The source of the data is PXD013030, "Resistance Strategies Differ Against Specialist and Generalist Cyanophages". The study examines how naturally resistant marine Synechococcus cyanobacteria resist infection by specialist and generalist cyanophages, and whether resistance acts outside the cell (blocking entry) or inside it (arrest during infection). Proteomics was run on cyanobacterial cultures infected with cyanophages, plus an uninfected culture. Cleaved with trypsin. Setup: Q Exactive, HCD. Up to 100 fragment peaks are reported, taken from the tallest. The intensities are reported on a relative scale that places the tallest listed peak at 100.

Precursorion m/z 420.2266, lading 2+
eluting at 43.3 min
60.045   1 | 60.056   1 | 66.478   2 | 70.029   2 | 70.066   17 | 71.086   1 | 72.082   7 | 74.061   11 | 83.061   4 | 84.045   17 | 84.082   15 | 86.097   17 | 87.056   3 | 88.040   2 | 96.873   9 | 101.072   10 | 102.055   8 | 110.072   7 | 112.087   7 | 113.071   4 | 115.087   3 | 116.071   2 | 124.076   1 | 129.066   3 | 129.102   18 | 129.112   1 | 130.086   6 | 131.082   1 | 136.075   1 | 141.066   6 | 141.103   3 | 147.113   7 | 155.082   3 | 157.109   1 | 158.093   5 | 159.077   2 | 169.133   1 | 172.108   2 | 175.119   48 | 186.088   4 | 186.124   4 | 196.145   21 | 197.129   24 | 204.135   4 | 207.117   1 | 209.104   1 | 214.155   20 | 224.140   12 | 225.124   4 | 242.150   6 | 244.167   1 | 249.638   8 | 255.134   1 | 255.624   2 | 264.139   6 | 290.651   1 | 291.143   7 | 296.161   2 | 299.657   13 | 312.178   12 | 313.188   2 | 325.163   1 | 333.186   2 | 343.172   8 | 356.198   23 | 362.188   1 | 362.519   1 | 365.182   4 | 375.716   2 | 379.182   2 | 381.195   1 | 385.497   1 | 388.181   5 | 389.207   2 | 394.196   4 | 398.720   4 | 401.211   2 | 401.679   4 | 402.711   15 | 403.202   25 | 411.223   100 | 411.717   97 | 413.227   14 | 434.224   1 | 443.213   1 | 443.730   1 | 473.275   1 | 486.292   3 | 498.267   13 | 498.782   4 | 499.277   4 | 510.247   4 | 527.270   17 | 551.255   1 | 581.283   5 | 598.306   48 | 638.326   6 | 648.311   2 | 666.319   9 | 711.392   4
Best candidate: QLANTHR
Match confidence: confident, 99%
Mods: none | Chemical formula: C34H58N14O11 | Error: -2.7 ppm | Share of listed intensity explained: 62% | Neutral mass: 838.439 Da | Residues whose order the peaks leave open: none
Explained peaks: T immonium at 74.061, Q-NH3 immonium at 84.045, L/I immonium at 86.097, N immonium at 87.056, a1 at 101.072, H immonium at 110.072, R-NH3 immonium at 112.087, y1-H2O at 157.109, y1-NH3 at 158.093, y1 at 175.119, internal AN at 186.088, a2 at 214.155, b2-H2O at 224.140, b2-NH3 at 225.124, b2 at 242.150, y4-H2O 2+ at 255.134, y4-NH3 2+ at 255.624, y4 2+ at 264.139, y5-H2O 2+ at 290.651, y5-NH3 2+ at 291.143, b3-NH3 at 296.161, y5 2+ at 299.657, y2 at 312.178, b3 at 313.188, y6 2+ at 356.198, prec-H2O 2+ at 411.223, prec-NH3 2+ at 411.717, y3 at 413.227, y4-NH3 at 510.247, y4 at 527.270, y5-NH3 at 581.283, y5 at 598.306, b6-NH3 at 648.311, y6 at 711.392